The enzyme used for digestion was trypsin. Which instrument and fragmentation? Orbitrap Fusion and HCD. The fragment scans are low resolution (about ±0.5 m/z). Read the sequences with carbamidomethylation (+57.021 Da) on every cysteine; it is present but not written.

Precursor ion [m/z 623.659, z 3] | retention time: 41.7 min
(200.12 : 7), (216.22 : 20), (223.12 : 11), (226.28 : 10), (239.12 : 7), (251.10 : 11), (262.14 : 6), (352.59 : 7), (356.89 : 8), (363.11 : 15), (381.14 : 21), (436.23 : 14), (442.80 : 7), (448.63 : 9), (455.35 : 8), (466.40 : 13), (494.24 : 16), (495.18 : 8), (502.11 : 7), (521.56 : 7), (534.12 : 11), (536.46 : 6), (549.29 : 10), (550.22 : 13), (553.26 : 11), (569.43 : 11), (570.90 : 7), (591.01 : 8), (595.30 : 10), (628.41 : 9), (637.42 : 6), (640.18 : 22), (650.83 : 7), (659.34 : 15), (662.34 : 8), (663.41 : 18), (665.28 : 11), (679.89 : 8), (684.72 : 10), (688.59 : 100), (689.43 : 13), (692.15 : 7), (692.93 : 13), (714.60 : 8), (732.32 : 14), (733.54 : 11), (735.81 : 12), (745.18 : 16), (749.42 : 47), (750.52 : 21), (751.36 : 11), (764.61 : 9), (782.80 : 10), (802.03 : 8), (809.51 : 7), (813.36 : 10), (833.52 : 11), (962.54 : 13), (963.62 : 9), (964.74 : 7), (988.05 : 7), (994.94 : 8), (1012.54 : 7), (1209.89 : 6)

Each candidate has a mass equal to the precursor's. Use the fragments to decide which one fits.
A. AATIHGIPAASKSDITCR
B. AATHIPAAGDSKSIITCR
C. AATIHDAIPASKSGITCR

B; AATHIPAAGDSKSIITCR.

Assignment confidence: confident, 99%
Assigned peaks:
436.23 y3
549.29 y4
749.42 y6
640.18 y12^2+
688.59 y13^2+
745.18 y14^2+
813.36 y15^2+
381.14 b4
494.24 b5
732.32 y6-NH3
363.11 b4-H2O
216.22 a3
595.30 b13-H2O^2+ or y11-H2O^2+
750.52 y6 M+1